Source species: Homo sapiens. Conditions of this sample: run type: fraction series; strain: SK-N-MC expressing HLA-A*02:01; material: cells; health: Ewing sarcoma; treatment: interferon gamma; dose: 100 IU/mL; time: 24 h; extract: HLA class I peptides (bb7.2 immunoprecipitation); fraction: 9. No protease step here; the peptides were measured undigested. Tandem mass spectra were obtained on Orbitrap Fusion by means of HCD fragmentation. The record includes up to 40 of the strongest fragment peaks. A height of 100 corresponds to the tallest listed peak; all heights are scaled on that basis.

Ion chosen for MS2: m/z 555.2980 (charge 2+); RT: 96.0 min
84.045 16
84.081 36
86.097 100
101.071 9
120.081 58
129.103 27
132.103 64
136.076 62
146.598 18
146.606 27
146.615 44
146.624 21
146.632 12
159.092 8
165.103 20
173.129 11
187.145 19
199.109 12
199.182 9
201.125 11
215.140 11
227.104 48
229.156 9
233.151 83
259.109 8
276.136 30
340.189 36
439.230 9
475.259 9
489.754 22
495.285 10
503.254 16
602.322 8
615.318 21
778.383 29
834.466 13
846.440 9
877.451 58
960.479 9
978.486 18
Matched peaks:
E-H2O immonium: 84.045
L/I immonium: 86.097
Q immonium: 101.071
F immonium: 120.081
y1: 132.103
Y immonium: 136.076
internal VT-CO: 173.129
internal PE-CO: 199.109
internal VT: 201.125
y2-H2O: 215.140
internal PE: 227.104
y2: 233.151
b2-NH3: 259.109
b2: 276.136
internal PEI: 340.189
y4: 495.285
internal PEIY: 503.254
internal PEIYV: 602.322
b5: 615.318
b6: 778.383
y7: 834.466
b7: 877.451
Possible peptides:
* FQPEIYVTI - 99%
Modifications: none
Calculated mass: 1108.5805 Da
Precursor error: +0.9 ppm
Backbone bonds with an ion: 5 of 8
Taxon: Homo sapiens
Neutral mass: 1108.581 Da